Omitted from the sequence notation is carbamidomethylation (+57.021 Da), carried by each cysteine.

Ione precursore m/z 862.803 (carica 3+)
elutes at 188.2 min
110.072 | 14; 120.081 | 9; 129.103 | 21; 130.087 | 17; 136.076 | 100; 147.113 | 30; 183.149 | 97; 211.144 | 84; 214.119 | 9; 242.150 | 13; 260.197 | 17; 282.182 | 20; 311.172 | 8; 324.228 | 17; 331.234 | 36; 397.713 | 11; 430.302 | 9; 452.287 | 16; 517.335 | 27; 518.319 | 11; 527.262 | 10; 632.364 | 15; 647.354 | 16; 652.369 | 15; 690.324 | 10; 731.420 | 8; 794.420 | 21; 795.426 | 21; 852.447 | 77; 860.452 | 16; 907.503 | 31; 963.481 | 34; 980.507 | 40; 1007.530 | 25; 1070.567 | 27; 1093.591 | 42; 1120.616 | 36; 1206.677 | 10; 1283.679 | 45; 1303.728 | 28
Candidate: GGVPIAVHEFLYPLLQGYDSVALK
Assignment confidence: 0.99
Bond coverage: 17 of 23
From protein: Tyrosine--tRNA ligase (tyrS, Q7WFD0)
Residues: 170-193
Observed mass: 2585.387 Da
Assignments: 147.113 -> y1 | 260.197 -> y2 | 331.234 -> y3 | 430.302 -> y4 | 517.335 -> y5 | 632.364 -> y6 | 795.426 -> y7 | 852.447 -> y8 | 980.507 -> y9 | 1093.591 -> y10 | 1206.677 -> y11 | 1303.728 -> y12 | 652.369 -> y12++ | 214.119 -> b3 | 311.172 -> b4 | 731.420 -> b8 | 1007.530 -> b10 | 1120.616 -> b11 | 1283.679 -> b12 | 129.103 -> y1-H2O | 130.087 -> y1-NH3 | 963.481 -> y9-NH3 | 183.149 -> PI-CO internal | 211.144 -> PI internal | 242.150 -> LQ internal | 282.182 -> PIA internal | 324.228 -> PLL internal | 452.287 -> PLLQ internal | 527.262 -> HEFL internal | 647.354 -> PIAVHE internal | 110.072 -> imm H | 120.081 -> imm F | 136.076 -> imm Y

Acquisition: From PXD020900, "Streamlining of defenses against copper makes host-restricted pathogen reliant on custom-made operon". Taxonomy: Bordetella bronchiseptica. Sample details: material: cells; medium: Stainer-Scholte medium. Cleaved with trypsin. Acquired on Q Exactive.